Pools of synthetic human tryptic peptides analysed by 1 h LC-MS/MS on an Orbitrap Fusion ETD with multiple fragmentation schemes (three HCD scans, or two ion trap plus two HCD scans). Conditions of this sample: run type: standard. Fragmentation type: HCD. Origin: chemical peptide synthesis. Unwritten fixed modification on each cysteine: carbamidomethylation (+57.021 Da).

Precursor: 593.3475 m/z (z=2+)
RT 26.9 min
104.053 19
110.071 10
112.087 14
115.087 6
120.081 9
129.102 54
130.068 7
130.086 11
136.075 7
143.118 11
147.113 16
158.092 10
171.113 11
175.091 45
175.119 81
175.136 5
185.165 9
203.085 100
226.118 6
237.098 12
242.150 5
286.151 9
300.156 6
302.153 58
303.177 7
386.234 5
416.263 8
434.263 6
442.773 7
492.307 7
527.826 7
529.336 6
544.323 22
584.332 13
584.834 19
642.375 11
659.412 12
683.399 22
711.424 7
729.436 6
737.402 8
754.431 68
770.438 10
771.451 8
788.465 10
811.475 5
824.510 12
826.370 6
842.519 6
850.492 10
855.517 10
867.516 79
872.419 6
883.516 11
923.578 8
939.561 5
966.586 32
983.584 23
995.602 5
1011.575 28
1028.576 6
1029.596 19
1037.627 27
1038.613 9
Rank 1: MAVLARQLQR, 0.99
Mods: none
Elemental formula: C50H92N18O13S
Share of listed intensity explained: 72%
Residues the ladder does not order: A5-R6
Marked peaks: [(104.053, "imm. M"), (112.087, "imm. R-NH3"), (143.118, "internal-AV-CO"), (158.092, "y1-NH3"), (171.113, "internal-AV"), (175.091, "a2"), (175.119, "y1"), (203.085, "b2"), (242.150, "internal-QL"), (286.151, "y2-NH3"), (302.153, "b3"), (303.177, "y2"), (386.234, "y6²⁺"), (416.263, "y3"), (434.263, "y7-NH3²⁺"), (442.773, "y7²⁺"), (492.307, "y8²⁺"), (527.826, "y9²⁺"), (544.323, "y4"), (584.332, "prec-H2O²⁺"), (584.834, "prec-NH3²⁺"), (642.375, "b6"), (683.399, "y5-NH3"), (754.431, "y6-NH3"), (770.438, "b7"), (771.451, "y6"), (855.517, "a8"), (867.516, "y7-NH3"), (883.516, "b8"), (966.586, "y8-NH3"), (983.584, "a9"), (1011.575, "b9"), (1037.627, "y9-NH3")]